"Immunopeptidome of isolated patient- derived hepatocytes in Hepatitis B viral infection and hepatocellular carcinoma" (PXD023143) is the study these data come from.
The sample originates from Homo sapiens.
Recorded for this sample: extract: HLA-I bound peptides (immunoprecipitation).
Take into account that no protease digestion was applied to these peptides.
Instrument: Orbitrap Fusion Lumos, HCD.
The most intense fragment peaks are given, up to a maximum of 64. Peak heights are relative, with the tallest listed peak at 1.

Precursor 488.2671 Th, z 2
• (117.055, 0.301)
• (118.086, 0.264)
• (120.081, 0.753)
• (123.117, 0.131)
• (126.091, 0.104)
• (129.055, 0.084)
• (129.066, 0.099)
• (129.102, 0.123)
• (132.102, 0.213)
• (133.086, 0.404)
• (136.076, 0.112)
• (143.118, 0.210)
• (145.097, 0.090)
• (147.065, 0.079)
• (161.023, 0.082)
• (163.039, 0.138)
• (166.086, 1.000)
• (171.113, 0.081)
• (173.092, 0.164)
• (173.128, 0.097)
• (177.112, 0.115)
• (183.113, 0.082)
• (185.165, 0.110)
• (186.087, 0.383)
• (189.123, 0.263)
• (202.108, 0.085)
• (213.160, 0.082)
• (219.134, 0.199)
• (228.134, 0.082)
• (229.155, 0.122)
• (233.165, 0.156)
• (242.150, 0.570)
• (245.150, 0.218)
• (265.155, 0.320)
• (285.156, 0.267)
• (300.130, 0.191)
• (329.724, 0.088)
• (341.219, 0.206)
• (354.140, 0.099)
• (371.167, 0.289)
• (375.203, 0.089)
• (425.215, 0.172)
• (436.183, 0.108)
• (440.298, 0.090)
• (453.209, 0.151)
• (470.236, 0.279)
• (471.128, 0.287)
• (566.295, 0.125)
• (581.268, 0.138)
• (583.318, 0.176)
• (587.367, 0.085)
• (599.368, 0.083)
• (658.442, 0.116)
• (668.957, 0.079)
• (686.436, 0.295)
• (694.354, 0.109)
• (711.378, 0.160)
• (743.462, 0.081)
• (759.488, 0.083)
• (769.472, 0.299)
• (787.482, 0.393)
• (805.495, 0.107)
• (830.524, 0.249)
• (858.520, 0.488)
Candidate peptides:
  GQNAVLQVF: confident
Mods: none
Precursor mass error: +1.1 ppm
Cleavages seen: 7 of 8
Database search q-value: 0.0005
Species: Homo sapiens
Measured neutral mass: 974.520 Da
Order not shown by the fragments: G1-Q2
Explained peaks: 166.09 [y1], 120.08 [imm. F], 186.09 [b2], 265.16 [y2], 371.17 [b4], 470.24 [b5], 285.16 [internal-NAV], 341.22 [internal-VLQ], 300.13 [b3], 583.32 [b6], 711.38 [b7], 453.21 [b5-NH3], 566.30 [b6-NH3], 694.35 [b7-NH3], 354.14 [b4-NH3], 375.20 [y3-H2O]